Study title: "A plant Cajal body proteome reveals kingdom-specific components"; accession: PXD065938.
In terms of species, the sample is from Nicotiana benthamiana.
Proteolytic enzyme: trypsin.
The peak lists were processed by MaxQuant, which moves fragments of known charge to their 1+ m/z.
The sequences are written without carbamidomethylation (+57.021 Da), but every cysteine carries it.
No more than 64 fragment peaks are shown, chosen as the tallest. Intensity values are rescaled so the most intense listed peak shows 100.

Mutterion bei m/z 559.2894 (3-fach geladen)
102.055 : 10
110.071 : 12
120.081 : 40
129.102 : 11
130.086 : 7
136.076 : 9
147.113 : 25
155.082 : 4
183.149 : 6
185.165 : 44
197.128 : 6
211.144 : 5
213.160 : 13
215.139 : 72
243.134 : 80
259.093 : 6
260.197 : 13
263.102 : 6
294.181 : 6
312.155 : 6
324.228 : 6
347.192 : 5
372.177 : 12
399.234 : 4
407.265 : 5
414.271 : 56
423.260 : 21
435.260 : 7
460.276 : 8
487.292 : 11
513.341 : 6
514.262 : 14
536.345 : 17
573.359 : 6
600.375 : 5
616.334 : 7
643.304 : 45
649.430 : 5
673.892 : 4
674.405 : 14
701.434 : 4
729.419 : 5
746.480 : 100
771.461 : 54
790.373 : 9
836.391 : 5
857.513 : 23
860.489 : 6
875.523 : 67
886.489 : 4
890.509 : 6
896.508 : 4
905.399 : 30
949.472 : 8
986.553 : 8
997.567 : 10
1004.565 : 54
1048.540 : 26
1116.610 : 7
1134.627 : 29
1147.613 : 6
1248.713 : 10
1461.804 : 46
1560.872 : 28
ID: RLEDEFDPTILAEK
Probability correct: 99%
Elemental formula: C74H118N18O26; Calculated mass: 1674.8465 Da; Matched intensity: 24%; Cleavages seen: 10 of 13; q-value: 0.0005; Precursor neutral mass: 1674.846 Da
Fragment ions: 771.46 -> y7, 643.30 -> b5, 120.08 -> imm. F, 905.40 -> b7, 147.11 -> y1, 514.26 -> b4, 674.41 -> y6, 129.10 -> y1-H2O, 102.06 -> imm. E, 790.37 -> b6, 460.28 -> y4, 130.09 -> y1-NH3, 573.36 -> y5, 347.19 -> y3, 886.49 -> y8, 399.23 -> b3